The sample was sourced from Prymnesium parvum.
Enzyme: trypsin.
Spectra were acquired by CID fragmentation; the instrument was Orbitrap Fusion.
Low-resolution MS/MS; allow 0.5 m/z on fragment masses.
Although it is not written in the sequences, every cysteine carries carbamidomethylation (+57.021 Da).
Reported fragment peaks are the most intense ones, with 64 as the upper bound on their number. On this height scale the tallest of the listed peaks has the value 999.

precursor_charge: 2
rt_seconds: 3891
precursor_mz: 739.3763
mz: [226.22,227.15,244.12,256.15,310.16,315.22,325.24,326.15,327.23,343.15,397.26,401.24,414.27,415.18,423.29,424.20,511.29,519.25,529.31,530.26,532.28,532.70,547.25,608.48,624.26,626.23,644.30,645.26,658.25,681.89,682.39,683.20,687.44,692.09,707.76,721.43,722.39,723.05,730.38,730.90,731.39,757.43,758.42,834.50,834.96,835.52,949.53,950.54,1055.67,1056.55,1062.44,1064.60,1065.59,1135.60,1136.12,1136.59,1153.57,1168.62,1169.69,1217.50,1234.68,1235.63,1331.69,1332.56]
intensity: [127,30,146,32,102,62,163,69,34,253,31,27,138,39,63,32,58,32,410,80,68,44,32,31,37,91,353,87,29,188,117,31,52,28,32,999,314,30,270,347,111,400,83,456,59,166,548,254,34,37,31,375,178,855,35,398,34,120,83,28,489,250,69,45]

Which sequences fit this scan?
1. DKVADDLPSNLYK [99%]

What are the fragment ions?
310.16 → y2
423.29 → y3
624.26 → y5
721.43 → y6
834.50 → y7
949.53 → y8
1064.60 → y9
1135.60 → y10
1234.68 → y11
681.89 → y12++
244.12 → b2
343.15 → b3
414.27 → b4
529.31 → b5
644.30 → b6
757.43 → b7
1055.67 → b10
1168.62 → b11
1331.69 → b12
226.22 → b2-H2O
325.24 → b3-H2O
397.26 → b4-NH3
511.29 → b5-H2O
626.23 → b6-H2O
315.22 → a3
730.38 → precursor-H2O++
415.18 → b4 isotope
530.26 → b5 isotope
645.26 → b6 isotope
722.39 → y6 isotope
758.42 → b7 isotope
950.54 → y8 isotope
1065.59 → y9 isotope
1169.69 → b11 isotope
1235.63 → y11 isotope
1332.56 → b12 isotope

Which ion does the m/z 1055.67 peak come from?
That peak, m/z 1055.67, is b10: the first 10 residues (DKVADDLPSN), charge 1+.

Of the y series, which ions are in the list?
y2, y3, y5, y6, y7, y8, y9, y10, y11 and y12.

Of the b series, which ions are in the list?
b2, b3, b4, b5, b6, b7, b10, b11 and b12.

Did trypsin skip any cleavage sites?
The missed-cleavage count is 1, with no cut after K2.